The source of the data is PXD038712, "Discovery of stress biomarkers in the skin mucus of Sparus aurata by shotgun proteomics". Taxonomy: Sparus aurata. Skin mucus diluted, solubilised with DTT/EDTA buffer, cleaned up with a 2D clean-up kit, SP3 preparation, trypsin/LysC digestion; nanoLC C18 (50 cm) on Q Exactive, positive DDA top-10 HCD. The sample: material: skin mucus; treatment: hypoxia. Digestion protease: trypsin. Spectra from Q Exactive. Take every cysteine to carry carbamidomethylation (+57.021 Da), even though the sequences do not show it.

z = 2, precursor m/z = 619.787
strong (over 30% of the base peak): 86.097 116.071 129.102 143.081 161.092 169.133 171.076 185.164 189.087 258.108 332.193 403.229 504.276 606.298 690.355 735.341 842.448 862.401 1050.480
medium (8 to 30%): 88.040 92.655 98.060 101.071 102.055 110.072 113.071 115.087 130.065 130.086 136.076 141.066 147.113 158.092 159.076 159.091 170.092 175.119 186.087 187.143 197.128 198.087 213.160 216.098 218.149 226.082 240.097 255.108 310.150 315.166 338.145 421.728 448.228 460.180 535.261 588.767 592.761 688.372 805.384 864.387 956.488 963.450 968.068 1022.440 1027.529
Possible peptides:
1. STSTGDWTANAK - very high, 99%
Modified residues: none
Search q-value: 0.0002
Protein match: Methionine--tRNA ligase, cytoplasmic (MARS1, A0A671Y775)
Position in protein: 470-481
Species: Sparus aurata
Measured neutral mass: 1237.559 Da
Order not shown by the fragments: S1-T2
Labelled peaks: 147.113 y1+ | 218.149 y2+ | 332.193 y3+ | 403.229 y4+ | 504.276 y5+ | 690.355 y6+ | 805.384 y7+ | 862.401 y8+ | 963.450 y9+ | 1050.480 y10+ | 189.087 b2+ | 129.102 y1-H2O+ | 130.086 y1-NH3+ | 315.166 y3-NH3+ | 171.076 b2-H2O+ | 258.108 b3-H2O+ | 161.092 a2+ | 460.180 int. TGDW | 88.040 imm D | 159.091 imm W
Looks chimeric with: VLANPGNTQVAR [z=2] - 175.119 y1+ | 213.160 b2+ | 688.372 y6+ | 842.448 y8+ | 956.488 y9+ | 1027.529 y10+